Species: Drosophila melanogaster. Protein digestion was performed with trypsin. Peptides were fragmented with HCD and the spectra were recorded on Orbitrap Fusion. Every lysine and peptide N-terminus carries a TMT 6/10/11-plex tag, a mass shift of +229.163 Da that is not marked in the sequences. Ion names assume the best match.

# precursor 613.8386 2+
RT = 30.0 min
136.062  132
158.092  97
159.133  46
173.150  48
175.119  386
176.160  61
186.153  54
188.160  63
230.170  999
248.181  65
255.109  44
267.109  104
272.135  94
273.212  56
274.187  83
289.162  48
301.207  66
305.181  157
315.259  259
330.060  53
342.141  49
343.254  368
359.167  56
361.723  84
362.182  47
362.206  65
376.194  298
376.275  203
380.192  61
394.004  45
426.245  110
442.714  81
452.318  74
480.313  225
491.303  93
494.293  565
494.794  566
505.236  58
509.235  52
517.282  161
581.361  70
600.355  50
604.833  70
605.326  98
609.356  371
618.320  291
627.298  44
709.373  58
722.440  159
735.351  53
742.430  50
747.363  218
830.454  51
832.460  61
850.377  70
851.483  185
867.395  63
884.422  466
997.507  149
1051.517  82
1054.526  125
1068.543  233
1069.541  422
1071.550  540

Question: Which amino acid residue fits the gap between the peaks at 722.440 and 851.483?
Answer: Delta = 129.043; match: glutamate (E) (residue mass 129.043).

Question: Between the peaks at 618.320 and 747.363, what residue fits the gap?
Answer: The gap amounts to 129.043; the matching residue is glutamate (E) at residue mass 129.043.

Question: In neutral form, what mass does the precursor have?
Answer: The expression (m/z − 1.00728) × 2 evaluates to 1225.663 Da.

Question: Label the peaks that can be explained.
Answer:
175.119 y1 +R
289.162 y2 +N
376.194 y3 +S
505.236 y4 +E
618.320 y5 +L
747.363 y6 +E
884.422 y7 +H
442.714 y7^2
343.254 b1 +L
480.313 b2 +H
609.356 b3 +E
722.440 b4 +L
361.723 b4^2
851.483 b5 +E
426.245 b5^2
158.092 y1-17
272.135 y2-17
359.167 y3-17
867.395 y7-17
315.259 a1
452.318 a2
581.361 a3
604.833 prec-18^2
605.326 prec-17^2
267.109 HE internal
362.182 HEL-18 internal
380.192 HEL internal
509.235 HELE internal
230.170 whole tag

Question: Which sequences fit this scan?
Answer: LHELESNR 0.99